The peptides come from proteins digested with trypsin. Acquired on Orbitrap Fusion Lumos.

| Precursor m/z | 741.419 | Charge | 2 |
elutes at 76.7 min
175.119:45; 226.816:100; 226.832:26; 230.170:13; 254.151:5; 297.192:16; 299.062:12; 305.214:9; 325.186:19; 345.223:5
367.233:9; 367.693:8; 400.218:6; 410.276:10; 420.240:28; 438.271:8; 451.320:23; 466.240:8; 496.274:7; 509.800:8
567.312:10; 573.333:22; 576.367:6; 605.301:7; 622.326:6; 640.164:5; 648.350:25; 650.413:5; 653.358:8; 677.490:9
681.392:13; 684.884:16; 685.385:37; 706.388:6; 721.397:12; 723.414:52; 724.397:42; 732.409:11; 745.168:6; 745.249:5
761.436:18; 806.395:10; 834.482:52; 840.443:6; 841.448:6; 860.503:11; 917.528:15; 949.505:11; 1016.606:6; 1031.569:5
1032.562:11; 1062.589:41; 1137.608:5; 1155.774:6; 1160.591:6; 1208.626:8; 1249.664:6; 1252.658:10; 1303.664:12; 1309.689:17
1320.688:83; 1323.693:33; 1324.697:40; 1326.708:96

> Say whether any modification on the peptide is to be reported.
Yes. Modification entry: a TMTpro tag on the N-terminus.

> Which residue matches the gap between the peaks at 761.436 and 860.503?
Peak-to-peak difference 99.067; matches valine (V), residue mass 99.068.

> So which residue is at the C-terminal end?
Arginine, i.e. R.

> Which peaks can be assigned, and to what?
175.119 y1; 466.240 y4; 622.326 y6; 721.397 y7; 834.482 y8; 949.505 y9; 1062.589 y10; 420.240 b1; 648.350 b3; 761.436 b4; 860.503 b5; 917.528 b6; 605.301 y6-NH3; 732.409 precursor-H2O 2+; 305.214 intact tag

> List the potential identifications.
(tmtpro)-DIDIVGVGSFR
ID confidence: near certain, 99%